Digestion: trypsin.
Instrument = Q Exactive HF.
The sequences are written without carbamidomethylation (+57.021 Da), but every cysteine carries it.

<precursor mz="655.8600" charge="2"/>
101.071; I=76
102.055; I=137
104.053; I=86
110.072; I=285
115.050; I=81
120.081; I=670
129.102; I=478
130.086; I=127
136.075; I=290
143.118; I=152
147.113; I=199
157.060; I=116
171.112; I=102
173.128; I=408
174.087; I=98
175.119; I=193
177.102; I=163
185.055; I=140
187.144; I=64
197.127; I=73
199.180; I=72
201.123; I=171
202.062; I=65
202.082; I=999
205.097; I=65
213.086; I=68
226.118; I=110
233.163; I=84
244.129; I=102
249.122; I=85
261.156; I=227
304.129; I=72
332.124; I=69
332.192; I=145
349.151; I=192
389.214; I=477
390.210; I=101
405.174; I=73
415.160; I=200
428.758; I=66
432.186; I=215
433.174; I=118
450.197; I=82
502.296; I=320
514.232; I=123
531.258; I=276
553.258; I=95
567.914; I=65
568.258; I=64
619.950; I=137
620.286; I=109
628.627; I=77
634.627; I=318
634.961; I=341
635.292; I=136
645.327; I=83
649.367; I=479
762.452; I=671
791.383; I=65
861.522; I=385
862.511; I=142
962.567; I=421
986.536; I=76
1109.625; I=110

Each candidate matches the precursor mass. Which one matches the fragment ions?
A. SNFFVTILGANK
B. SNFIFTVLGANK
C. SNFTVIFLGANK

SNFTVIFLGANK, candidate C. b and y ions matched: 9 for A, 9 for B and 13 for C.

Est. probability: 99%
Ions assigned:
120.08	immonium F
129.10	y1-H2O
130.09	y1-NH3
143.12	int(LG-CO)
147.11	y1
171.11	int(LG)
173.13	int(TV-CO)
174.09	a2
185.06	b2-NH3
201.12	int(TV)
202.08	b2
244.13	y2-NH3
249.12	int(FT)
261.16	y2
332.12	b3-NH3
332.19	y3
349.15	b3
389.21	y4
432.19	b4-H2O
433.17	b4-NH3
450.20	b4
502.30	y5
531.26	b5-H2O
645.33	b6-NH3
649.37	y6
762.45	y7
861.52	y8
962.57	y9
1109.63	y10